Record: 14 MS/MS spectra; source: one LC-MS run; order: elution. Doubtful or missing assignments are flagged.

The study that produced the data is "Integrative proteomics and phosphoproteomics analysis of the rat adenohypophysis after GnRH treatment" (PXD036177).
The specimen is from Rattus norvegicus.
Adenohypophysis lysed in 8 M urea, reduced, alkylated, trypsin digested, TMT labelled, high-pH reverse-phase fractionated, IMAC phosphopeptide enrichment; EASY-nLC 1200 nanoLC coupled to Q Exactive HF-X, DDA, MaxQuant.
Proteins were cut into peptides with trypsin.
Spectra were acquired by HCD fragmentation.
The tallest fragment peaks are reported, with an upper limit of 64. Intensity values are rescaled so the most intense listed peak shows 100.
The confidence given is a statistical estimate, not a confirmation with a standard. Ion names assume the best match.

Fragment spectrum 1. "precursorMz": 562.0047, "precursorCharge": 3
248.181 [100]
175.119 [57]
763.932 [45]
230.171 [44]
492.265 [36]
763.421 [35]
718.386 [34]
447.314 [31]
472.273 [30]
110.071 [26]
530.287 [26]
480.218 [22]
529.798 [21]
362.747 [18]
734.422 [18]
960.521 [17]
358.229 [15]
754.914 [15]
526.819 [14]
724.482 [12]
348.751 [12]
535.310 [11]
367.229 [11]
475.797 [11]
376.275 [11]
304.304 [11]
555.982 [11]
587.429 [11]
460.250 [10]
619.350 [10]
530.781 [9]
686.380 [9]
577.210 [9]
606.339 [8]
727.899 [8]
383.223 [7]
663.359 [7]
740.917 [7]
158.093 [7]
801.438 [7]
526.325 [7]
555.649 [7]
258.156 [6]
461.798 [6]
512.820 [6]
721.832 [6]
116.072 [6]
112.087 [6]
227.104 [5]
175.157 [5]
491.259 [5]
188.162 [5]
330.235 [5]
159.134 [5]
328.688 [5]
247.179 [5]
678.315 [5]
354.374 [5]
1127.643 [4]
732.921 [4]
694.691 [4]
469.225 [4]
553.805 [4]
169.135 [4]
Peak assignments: 376.275 [y1 +K(+229.16)]; 447.314 [y2 +A]; 734.422 [y5 +TAD]; 960.521 [y7 +PE]; 587.429 [b1 +(+229.16)-K(+229.16)]; 724.482 [b2 +H]; 362.747 [b2++]; 475.797 [b4++ +PE]; 526.325 [b5++ +T]; 619.350 [b7++ +AD]; 110.071 [imm. H]; 230.171 [tag ion]
Proposed sequence: (+229.16)-K(+229.16)HPETADAK(+229.16)
Assignment confidence: very high
Monoisotopic mass: 1682.9924 Da

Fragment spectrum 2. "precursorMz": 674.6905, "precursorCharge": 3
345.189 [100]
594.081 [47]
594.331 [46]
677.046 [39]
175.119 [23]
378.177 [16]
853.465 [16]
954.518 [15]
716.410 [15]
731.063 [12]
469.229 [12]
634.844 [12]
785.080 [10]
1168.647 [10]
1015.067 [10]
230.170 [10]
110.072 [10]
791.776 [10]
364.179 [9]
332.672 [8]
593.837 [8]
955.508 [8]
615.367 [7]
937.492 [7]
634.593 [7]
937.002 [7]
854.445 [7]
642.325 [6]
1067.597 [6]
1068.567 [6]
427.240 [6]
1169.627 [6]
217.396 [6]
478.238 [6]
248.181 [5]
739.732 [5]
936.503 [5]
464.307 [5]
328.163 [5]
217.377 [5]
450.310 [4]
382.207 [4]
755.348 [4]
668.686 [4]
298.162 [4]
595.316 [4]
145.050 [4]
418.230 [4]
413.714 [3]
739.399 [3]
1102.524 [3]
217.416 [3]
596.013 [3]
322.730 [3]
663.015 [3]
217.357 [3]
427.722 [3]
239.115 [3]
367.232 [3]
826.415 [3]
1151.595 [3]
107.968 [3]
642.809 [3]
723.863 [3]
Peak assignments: 175.119 [y1 +R]; 615.367 [y5]; 716.410 [y6 +T]; 853.465 [y7 +H]; 427.240 [y7++]; 954.518 [y8 +T]; 1067.597 [y9 +L]; 1168.647 [y10 +T]; 367.232 [b1 +(+229.16)-H]; 595.316 [b3 +NN]; 298.162 [b3++]; 755.348 [b4 +C(+57.02)]; 378.177 [b4++]; 478.238 [b6++ +VT]; 418.230 [y7-H2O++]; 936.503 [y8-H2O]; 937.492 [y8-NH3]; 469.229 [b6-H2O++]; 1151.595 [b8-H2O]; 668.686 [precursor-H2O+++]; 110.072 [imm. H]; 230.170 [tag ion]
Proposed sequence: (+229.16)-HNNC(+57.02)VTLTHTNQVVR
Assignment confidence: very high
Monoisotopic mass: 2021.0428 Da

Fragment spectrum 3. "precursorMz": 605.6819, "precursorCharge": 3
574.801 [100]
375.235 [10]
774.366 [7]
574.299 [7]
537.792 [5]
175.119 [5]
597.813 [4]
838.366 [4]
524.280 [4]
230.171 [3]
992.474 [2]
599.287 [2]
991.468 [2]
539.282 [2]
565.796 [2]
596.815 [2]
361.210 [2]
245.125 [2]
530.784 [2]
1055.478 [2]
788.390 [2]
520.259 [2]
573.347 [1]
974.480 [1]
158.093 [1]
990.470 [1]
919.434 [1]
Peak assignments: 175.119 [y1 +R]; 992.474 [y9]; 158.093 [y1-NH3]; 774.366 [y7-NH3]; 974.480 [y9-H2O]; 230.171 [tag ion]
Proposed sequence: (+229.16)-K(+229.16)HVSNAPEFATR
Assignment confidence: low

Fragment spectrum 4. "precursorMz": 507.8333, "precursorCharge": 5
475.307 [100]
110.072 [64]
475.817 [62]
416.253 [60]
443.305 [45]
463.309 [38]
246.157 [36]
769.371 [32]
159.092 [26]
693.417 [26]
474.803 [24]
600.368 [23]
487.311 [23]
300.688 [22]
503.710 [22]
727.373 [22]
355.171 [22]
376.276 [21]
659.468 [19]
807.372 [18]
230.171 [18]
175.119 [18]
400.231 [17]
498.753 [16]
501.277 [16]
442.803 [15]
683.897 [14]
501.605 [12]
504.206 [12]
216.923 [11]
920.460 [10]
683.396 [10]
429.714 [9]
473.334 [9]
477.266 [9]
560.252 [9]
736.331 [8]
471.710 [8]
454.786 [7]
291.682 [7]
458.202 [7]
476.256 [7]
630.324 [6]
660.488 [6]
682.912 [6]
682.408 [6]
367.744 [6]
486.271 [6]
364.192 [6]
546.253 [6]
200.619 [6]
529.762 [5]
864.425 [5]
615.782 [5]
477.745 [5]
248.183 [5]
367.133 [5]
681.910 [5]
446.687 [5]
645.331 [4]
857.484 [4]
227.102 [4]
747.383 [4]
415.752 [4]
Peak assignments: 175.119 [y1 +R]; 400.231 [y3 +PQ]; 200.619 [y3++]; 501.277 [y4 +T]; 630.324 [y5 +E]; 727.373 [y6 +P]; 364.192 [y6++]; 864.425 [y7 +H]; 615.782 [y10++ +DNH]; 446.687 [b5++]; 503.710 [b6++ +N]; 560.252 [b7++ +L]; 367.133 [int DNH]; 110.072 [imm. H]; 159.092 [imm. W]; 230.171 [tag ion]
Proposed sequence: (+229.16)-M(+15.99)MSHC(+57.02)NLWDNHHPETPQR
Assignment confidence: moderate
Other possibilities: (+229.16)-MM(+15.99)SHC(+57.02)NLWDNHHPETPQR [very low]
Protein match: Protein deacetylase HDAC6 (Hdac6, A0A8I6GM68)
Residues: 519-536
Species: Rattus norvegicus

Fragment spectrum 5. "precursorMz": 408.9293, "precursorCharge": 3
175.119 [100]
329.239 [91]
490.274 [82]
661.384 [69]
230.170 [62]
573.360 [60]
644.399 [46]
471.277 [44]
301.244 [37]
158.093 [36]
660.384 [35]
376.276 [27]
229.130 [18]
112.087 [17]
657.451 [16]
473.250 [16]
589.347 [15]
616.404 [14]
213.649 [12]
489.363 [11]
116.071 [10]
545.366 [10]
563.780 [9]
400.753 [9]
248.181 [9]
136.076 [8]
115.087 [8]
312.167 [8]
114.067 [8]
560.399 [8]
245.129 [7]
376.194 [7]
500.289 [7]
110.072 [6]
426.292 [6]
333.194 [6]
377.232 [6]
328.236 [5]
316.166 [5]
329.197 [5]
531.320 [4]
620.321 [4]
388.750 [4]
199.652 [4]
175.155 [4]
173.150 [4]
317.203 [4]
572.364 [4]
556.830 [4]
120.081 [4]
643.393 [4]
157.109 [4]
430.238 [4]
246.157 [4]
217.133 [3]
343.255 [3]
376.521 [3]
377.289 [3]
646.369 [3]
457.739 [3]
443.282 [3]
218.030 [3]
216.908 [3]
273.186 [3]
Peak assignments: 376.276 [y1 +K(+229.16)]; 489.363 [y2 +L]; 560.399 [y3 +A]; 657.451 [y4 +P]; 317.203 [b1 +(+229.16)-S]; 471.277 [b3 +PG]; 443.282 [a3]; 230.170 [tag ion]
Proposed sequence: (+229.16)-SPGPPALK(+229.16)
Assignment confidence: high
Monoisotopic mass: 1223.7644 Da
Protein match: Interferon regulatory factor 2 binding protein 1 (Irf2bp1, D4AAZ8)
Residues: 66-73
Species: Rattus norvegicus

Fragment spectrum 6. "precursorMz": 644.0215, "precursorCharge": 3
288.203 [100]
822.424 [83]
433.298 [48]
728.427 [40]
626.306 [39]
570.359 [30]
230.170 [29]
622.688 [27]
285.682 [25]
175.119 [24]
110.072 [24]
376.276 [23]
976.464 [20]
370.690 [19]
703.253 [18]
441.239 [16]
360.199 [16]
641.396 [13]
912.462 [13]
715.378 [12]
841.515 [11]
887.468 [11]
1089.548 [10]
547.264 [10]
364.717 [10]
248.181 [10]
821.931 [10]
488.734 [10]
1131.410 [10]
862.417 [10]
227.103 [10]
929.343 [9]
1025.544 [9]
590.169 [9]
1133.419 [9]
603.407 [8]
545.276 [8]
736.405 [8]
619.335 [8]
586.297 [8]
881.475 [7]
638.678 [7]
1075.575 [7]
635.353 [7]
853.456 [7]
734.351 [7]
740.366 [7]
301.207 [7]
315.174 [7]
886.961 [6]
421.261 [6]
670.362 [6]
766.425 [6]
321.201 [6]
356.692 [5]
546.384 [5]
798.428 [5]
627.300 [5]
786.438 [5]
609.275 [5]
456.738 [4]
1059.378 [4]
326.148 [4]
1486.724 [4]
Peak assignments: 376.276 [y1 +K(+229.16)]; 546.384 [y3 +GL]; 603.407 [y4 +G]; 881.475 [b6]; 441.239 [b6++]; 622.688 [precursor-CH4SO+++]; 110.072 [imm. H]; 230.170 [tag ion]
Proposed sequence: (+229.16)-HTLGENIADM(+15.99)GGLK(+229.16)
Assignment confidence: high
Monoisotopic mass: 1929.0395 Da
Protein match: Endothelin-converting enzyme-like 1 (Ecel1, Q9JHL3)
Residues: 668-681
Species: Rattus norvegicus

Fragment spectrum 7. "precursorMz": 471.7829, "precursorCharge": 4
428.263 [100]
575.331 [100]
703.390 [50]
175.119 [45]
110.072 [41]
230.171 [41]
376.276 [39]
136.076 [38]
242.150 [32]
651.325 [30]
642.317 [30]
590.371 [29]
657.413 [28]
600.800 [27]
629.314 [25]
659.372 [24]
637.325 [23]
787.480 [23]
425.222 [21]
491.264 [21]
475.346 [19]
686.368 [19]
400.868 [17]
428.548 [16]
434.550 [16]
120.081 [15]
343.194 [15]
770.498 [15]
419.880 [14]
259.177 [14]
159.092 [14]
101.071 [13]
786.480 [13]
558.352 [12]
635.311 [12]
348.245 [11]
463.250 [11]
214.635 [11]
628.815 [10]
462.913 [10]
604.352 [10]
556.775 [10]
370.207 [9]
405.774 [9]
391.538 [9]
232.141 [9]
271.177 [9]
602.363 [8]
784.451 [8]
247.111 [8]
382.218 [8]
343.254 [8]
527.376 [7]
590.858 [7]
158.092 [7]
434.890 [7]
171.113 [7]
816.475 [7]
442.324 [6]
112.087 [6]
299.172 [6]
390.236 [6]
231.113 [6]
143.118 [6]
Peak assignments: 376.276 [y1 +K(+229.16)]; 590.371 [y6++]; 784.451 [y10++]; 491.264 [b3 +(+229.16)-SSS]; 604.352 [b4 +I]; 120.081 [imm. F]; 230.171 [tag ion]
Proposed sequence: (+229.16)-SSSITSFK(+229.16)DPK(+229.16)
Assignment confidence: high
Monoisotopic mass: 1883.0973 Da

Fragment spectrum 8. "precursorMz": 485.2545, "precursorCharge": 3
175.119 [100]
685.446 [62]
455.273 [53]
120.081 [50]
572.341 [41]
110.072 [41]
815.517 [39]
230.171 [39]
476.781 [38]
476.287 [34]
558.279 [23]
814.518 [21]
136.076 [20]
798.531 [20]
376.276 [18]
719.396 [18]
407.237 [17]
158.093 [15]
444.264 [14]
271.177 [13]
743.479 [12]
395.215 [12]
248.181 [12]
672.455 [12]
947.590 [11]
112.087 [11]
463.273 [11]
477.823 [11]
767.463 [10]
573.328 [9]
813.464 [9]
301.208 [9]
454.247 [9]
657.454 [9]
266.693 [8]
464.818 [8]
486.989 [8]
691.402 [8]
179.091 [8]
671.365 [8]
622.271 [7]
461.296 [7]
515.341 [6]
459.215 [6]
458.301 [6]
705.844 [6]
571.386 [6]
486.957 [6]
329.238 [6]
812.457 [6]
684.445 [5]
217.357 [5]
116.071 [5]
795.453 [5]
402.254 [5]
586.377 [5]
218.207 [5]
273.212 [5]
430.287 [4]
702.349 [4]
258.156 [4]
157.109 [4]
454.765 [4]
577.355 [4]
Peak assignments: 175.119 [y1 +R]; 459.215 [y3 +HM(+15.99)]; 622.271 [y4 +Y]; 329.238 [b1 +(+229.16)-V]; 444.264 [b2 +D]; 719.396 [b4 +QF]; 157.109 [y1-H2O]; 158.093 [y1-NH3]; 258.156 [y2-CH4SO]; 395.215 [y3-CH4SO]; 558.279 [y4-CH4SO]; 671.365 [y5-CH4SO]; 691.402 [a4]; 110.072 [imm. H]; 112.087 [imm. R-NH3]; 120.081 [imm. F]; 136.076 [imm. Y]; 230.171 [tag ion]
Proposed sequence: (+229.16)-VDQFLYHM(+15.99)R
Assignment confidence: very high
Monoisotopic mass: 1452.7387 Da
Protein match: Hexokinase-2 (Hk2, P27881)
Residues: 22-30
Species: Rattus norvegicus

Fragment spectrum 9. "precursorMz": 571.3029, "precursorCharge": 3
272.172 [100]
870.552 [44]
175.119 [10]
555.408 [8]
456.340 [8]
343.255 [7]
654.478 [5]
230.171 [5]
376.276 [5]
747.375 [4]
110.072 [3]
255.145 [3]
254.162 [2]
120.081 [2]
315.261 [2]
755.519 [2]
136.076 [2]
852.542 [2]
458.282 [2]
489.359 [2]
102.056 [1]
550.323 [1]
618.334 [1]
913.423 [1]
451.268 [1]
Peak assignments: 175.119 [y1 +R]; 451.268 [y3 +YL]; 618.334 [b4]; 747.375 [b5 +E]; 102.056 [imm. E]; 136.076 [imm. Y]; 230.171 [tag ion]
Proposed sequence: (+229.16)-GTTEEIC(+57.02)QIYLR
Assignment confidence: high
Monoisotopic mass: 1710.8814 Da

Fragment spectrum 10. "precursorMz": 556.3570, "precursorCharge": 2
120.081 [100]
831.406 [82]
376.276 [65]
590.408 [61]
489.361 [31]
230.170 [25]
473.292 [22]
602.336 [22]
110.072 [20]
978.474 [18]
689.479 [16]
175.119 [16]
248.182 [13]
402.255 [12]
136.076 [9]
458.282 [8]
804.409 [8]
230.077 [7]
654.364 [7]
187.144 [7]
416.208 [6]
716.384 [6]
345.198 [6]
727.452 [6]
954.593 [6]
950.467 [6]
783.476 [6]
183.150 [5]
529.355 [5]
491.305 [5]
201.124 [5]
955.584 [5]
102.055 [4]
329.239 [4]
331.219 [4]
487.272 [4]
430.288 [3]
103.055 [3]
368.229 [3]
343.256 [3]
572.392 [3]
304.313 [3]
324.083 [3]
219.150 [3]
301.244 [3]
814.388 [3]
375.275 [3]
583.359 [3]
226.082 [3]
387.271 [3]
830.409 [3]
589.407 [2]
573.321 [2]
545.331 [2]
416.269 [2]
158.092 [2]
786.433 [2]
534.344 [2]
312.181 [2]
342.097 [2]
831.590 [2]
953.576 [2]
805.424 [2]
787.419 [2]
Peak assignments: 175.119 [y1 +R]; 583.359 [y5]; 783.476 [y7 +SL]; 329.239 [b1 +(+229.16)-V]; 416.269 [b2 +S]; 529.355 [b3 +L]; 727.452 [b5 +PT]; 158.092 [y1-NH3]; 368.229 [y3-NH3]; 301.244 [a1]; 230.170 [tag ion]
Proposed sequence: (+229.16)-VSLPTPLR
Assignment confidence: high
Monoisotopic mass: 1110.6964 Da
Protein match: 8-oxo-dGDP phosphatase NUDT18 (Nudt18, Q641Y7)
Residues: 148-155
Species: Rattus norvegicus
Another precursor seems to contribute: (+229.16)-TAAENDFVTLK(+229.16)/3 at m/z 556.32, with 376.276 [y1]; 402.255 [b2]; 473.292 [b3]; 489.361 [y2]; 590.408 [y3]; 602.336 [b4]; 689.479 [y4]; 716.384 [b5]; 831.406 [b6]; 978.474 [b7]

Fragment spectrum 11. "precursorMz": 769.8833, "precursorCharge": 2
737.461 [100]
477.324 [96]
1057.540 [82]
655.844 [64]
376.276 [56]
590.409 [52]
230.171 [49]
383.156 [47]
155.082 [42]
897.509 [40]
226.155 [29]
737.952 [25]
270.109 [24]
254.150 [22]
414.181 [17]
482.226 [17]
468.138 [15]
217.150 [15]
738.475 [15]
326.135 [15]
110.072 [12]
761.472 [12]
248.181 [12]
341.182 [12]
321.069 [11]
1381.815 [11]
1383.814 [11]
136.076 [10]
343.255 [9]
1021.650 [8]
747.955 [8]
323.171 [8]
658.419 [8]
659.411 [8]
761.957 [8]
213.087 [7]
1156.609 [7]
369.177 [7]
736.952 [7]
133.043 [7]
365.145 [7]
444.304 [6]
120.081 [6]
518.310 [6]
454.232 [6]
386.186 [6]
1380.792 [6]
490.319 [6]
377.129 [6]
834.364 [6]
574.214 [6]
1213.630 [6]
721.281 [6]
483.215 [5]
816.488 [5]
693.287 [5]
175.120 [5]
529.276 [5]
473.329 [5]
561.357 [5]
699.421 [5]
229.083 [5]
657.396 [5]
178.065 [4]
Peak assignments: 376.276 [y1 +K(+229.16)]; 477.324 [y2 +T]; 590.409 [y3 +I]; 897.509 [y5 +C(+57.02)F]; 1057.540 [y6 +C(+57.02)]; 529.276 [y6++]; 1156.609 [y7 +V]; 1213.630 [y8 +G]; 655.844 [y9++ +P]; 229.083 [b2 +(+42.01)-AD]; 326.135 [b3 +P]; 383.156 [b4 +G]; 482.226 [b5 +V]; 365.145 [b4-H2O]; 454.232 [a5]; 155.082 [int PG]; 213.087 [int DP]; 254.150 [int PGV]; 270.109 [int DPG]; 321.069 [int C(+57.02)C(+57.02)]; 369.177 [int DPGV]; 414.181 [int PGVC(+57.02)]; 468.138 [int C(+57.02)C(+57.02)F]; 574.214 [int PGVC(+57.02)C(+57.02)]; 721.281 [int PGVC(+57.02)C(+57.02)F]; 120.081 [imm. F]; 133.043 [imm. C(cam)]; 230.171 [tag ion]
Proposed sequence: (+42.01)-ADPGVC(+57.02)C(+57.02)FITK(+229.16)
Assignment confidence: very high
Monoisotopic mass: 1537.7472 Da

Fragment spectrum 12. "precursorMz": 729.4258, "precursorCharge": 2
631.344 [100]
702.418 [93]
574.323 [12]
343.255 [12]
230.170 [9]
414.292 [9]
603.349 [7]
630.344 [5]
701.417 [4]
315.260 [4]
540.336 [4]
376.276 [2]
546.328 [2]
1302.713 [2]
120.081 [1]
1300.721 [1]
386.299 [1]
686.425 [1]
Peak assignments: 376.276 [y1 +K(+229.16)]; 120.081 [imm. F]; 230.170 [tag ion]
Proposed sequence: (+229.16)-FGLFSAETK(+229.16)
Assignment confidence: low

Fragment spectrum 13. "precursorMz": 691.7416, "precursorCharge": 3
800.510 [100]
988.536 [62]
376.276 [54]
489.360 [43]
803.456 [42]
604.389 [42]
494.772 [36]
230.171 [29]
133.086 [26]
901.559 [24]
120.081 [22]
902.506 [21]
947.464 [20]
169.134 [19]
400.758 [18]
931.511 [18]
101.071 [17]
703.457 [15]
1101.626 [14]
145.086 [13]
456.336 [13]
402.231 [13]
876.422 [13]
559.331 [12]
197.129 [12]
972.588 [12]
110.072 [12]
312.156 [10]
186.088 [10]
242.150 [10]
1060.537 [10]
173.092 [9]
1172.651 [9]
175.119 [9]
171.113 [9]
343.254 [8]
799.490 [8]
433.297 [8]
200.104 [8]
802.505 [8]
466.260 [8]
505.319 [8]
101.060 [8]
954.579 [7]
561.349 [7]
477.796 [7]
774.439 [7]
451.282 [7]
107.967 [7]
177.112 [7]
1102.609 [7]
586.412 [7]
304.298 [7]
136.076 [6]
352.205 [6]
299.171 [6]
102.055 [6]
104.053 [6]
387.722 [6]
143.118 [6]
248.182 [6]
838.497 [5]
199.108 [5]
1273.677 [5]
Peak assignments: 376.276 [y1 +K(+229.16)]; 489.360 [y2 +L]; 604.389 [y3 +D]; 703.457 [y4 +V]; 800.510 [y5 +P]; 400.758 [y5++]; 901.559 [y6 +T]; 451.282 [y6++]; 972.588 [y7 +A]; 343.254 [b1 +(+229.16)-I]; 559.331 [b3 +SE]; 803.456 [b5 +MI]; 931.511 [b6 +Q]; 988.536 [b7 +G]; 1101.626 [b8 +L]; 1172.651 [b9 +A]; 954.579 [y7-H2O]; 477.796 [y7-H2O++]; 143.118 [int GL-CO]; 169.134 [int PV-CO]; 171.113 [int GL]; 173.092 [int AT]; 186.088 [int QG]; 197.129 [int PV]; 199.108 [int TP]; 242.150 [int IQ]; 299.171 [int IQG]; 312.156 [int PVD]; 101.071 [imm. Q]; 102.055 [imm. E]; 104.053 [imm. M]; 230.171 [tag ion]
Proposed sequence: (+229.16)-ISEMIQGLATPVDLK(+229.16)
Assignment confidence: very high
Monoisotopic mass: 2072.1957 Da
Protein match: Integrator complex subunit 7 (Ints7, A0ABK0LTG8)
Residues: 188-202
Species: Rattus norvegicus

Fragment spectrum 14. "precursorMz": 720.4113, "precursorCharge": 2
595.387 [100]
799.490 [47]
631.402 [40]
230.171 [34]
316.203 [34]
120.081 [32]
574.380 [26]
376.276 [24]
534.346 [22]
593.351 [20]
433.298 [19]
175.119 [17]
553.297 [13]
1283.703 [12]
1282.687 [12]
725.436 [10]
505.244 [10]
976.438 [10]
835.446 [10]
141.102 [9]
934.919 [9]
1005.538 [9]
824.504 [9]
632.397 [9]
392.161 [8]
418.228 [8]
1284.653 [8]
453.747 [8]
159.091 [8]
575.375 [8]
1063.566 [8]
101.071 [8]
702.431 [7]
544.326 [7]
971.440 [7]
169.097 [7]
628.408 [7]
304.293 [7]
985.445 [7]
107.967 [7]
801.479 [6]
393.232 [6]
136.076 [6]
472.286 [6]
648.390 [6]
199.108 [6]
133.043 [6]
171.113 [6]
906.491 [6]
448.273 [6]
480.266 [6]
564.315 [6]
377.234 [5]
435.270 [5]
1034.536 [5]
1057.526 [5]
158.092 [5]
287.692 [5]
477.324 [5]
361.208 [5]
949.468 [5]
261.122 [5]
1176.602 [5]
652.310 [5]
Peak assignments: 175.119 [y1 +R]; 435.270 [y3 +LF]; 564.315 [y4 +E]; 1063.566 [y9]; 377.234 [b1 +(+229.16)-F]; 448.273 [b2 +A]; 648.390 [b4 +TV]; 1005.538 [b7 +VEE]; 158.092 [y1-NH3]; 120.081 [imm. F]; 230.171 [tag ion]
Proposed sequence: (+229.16)-FATVVEELFR
Assignment confidence: high
Monoisotopic mass: 1438.8023 Da